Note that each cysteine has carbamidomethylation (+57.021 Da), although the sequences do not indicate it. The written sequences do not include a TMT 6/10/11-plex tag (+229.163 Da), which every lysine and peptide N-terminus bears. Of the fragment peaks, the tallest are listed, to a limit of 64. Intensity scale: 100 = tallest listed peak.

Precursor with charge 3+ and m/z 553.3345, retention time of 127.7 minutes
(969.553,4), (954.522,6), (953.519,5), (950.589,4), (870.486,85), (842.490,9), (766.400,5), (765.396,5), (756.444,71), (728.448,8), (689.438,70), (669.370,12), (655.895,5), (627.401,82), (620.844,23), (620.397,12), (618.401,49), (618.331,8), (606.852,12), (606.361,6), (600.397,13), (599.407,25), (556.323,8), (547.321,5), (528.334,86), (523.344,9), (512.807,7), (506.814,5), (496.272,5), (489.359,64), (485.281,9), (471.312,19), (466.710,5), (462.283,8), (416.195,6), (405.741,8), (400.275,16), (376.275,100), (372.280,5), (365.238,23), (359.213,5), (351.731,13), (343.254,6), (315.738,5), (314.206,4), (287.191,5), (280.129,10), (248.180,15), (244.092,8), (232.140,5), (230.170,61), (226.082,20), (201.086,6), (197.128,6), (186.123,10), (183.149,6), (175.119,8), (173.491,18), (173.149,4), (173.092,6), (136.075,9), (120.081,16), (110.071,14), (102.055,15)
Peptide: GLAGVENVAELK
Reliability: firm
Molecular formula: C68[13C]8H130N16[15N]2O22
Intensity explained: 70%
Neutral mass: 1656.982 Da
Order not shown by the fragments: none
Fragment assignments: 102.055 -> Imm-E, 173.092 -> int. AE-CO, 201.086 -> int. AE, 226.082 -> int. EN-H2O, 230.170 -> cleaved tag, 244.092 -> int. EN, 287.191 -> b1, 372.280 -> a2, 376.275 -> y1, 400.275 -> b2, 471.312 -> b3, 489.359 -> y2, 528.334 -> b4, 599.407 -> a5, 600.397 -> y3-H2O, 618.401 -> y3, 627.401 -> b5, 689.438 -> y4, 728.448 -> a6, 756.444 -> b6, 842.490 -> a7, 870.486 -> b7, 969.553 -> b8

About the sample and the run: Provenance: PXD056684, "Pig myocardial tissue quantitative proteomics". Species: Sus scrofa domesticus. Sample details: strain: Large White; material: myocardial tissue. Enzyme used for proteolysis: trypsin. Note that the data were acquired on Orbitrap Fusion with HCD fragmentation.